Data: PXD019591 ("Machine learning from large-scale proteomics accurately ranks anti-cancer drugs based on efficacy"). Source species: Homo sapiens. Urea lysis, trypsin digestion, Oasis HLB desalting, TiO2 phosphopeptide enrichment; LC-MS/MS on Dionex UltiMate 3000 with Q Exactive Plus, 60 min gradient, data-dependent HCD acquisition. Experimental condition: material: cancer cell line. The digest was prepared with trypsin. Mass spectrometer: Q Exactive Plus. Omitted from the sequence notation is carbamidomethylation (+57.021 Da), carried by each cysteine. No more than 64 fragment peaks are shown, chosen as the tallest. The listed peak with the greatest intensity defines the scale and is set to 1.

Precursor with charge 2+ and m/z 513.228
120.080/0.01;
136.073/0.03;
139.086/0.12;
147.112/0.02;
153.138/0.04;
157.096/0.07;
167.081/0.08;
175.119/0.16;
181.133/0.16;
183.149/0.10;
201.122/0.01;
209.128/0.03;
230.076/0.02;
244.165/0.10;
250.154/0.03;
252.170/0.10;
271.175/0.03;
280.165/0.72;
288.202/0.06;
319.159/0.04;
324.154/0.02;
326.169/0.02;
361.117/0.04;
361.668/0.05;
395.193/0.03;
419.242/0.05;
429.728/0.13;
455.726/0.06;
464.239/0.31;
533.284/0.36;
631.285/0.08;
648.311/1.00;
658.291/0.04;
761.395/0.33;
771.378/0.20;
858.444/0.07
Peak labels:
* 175.119 = y1
* 288.202 = y2
* 419.242 = y3
* 533.284 = y4
* 648.311 = y5
* 761.395 = y6
* 858.444 = y7
* 429.728 = y7(2+)
* 271.175 = y2-NH3
* 631.285 = y5-NH3
* 167.081 = b2-H3PO4
* 280.165 = b3-H3PO4
* 395.193 = b4-H3PO4
* 464.239 = precursor-H3PO4(2+)
* 230.076 = int. DN
* 326.169 = int. PLD
* 361.117 = int. DNM
Best hit: S[Phospho]PLDNMIR (0.99)
Modifications: phosphorylation on S1 | Formula: C39H69N12O16PS | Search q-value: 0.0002 | Precursor neutral mass: 1024.441 Da